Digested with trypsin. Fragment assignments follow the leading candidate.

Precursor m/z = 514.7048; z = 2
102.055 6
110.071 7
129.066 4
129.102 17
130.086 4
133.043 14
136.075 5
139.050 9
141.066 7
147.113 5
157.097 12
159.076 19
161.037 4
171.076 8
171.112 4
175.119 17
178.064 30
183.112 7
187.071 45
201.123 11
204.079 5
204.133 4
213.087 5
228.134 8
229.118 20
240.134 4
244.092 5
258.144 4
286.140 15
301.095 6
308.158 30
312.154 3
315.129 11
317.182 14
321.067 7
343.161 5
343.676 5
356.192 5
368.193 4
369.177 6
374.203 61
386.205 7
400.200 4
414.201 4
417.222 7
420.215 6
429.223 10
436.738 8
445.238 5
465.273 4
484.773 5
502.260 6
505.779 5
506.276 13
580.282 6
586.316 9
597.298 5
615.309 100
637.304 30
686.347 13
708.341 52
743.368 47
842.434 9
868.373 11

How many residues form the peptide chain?
The peptide is 8 residues long.

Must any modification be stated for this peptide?
The answer is yes: carbamidomethylation on C1 and carbamidomethylation on C2.

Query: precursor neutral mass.
Take the m/z, subtract 1.00728, multiply what remains by 2, and you get 1027.395 Da.

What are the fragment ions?
- y1 +R, 175.119
- y3 +NQ, 417.222
- y4 +Y, 580.282
- y5 +G, 637.304
- y6 +A, 708.341
- y7 +C(+57.02), 868.373
- b2 +C(+57.02)C(+57.02), 321.067
- a1, 133.043
- immonium Y, 136.075

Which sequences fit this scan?
C(+57.02)C(+57.02)AGYNQR (prob. 99%)

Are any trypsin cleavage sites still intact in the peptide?
Count: 0.

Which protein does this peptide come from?
Laminin subunit alpha-3 (Lama3, Q61789), residues 330 to 337.

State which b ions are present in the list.
b2.

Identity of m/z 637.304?
Assignment for m/z 637.304: y5, i.e. the last 5 residues (GYNQR), charge 1+.